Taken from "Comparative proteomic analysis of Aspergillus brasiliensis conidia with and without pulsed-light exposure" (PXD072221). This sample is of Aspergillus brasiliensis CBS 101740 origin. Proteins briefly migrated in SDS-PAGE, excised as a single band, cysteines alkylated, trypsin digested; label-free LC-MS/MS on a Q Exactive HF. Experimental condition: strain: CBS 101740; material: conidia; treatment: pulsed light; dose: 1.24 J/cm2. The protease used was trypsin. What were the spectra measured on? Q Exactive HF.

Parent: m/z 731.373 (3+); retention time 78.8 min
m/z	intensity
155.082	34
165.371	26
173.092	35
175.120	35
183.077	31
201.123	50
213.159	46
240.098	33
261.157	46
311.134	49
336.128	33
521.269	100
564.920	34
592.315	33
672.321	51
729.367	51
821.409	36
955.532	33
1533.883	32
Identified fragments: 261.157 y3; 521.269 y5; 592.315 y6; 729.367 y7; 955.532 y9; 183.077 b2-H2O; 311.134 b3-H2O; 173.092 a2
Sequence: EAQQEYFDLILLHAPYGGK (strong)
Elemental formula: C102H150N24O30 | Bond coverage: 5 of 18 | From protein: D-xylose reductase [NAD(P)H] (ASPBRDRAFT_45858, A0A1L9UCW6) | Organism: Aspergillus brasiliensis | Neutral mass: 2191.097 Da | Residues the ladder does not order: E1-I10, P15-Y16, G17-K19